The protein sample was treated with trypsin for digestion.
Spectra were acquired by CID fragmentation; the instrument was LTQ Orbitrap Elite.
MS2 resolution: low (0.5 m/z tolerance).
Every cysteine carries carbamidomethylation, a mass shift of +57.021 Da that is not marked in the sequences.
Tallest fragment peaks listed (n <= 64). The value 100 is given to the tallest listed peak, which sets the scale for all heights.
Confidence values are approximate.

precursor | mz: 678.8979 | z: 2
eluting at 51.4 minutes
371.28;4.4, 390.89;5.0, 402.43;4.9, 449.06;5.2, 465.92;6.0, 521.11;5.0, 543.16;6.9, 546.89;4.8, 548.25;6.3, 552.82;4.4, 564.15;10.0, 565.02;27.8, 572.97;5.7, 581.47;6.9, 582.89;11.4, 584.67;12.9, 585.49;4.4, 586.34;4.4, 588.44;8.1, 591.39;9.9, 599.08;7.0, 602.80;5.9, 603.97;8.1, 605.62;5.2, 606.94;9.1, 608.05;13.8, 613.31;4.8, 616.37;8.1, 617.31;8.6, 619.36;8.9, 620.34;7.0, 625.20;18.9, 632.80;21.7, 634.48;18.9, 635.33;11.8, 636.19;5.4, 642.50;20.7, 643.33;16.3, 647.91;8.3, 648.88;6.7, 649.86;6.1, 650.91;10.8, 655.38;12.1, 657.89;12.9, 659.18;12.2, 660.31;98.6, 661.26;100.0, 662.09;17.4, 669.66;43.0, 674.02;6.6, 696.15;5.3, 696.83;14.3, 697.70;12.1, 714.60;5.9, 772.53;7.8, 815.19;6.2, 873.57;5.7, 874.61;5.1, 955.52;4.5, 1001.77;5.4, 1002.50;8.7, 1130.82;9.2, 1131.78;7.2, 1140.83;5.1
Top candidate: LLEQTLAWALAK
Match probability: 0.90
Modified residues: none | Formula: C64H105N15O17 | Share of listed intensity explained: 14% | Backbone bonds with an ion: 7 of 11 | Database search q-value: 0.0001
Assigned peaks:
y_4	402.43
y_5	588.44
y_6	659.18
y_7	772.53
y_8	873.57
y_9	1001.77
y_10	1130.82
b_8	955.52
p-H2O(2+)	669.66
y_10+i	1131.78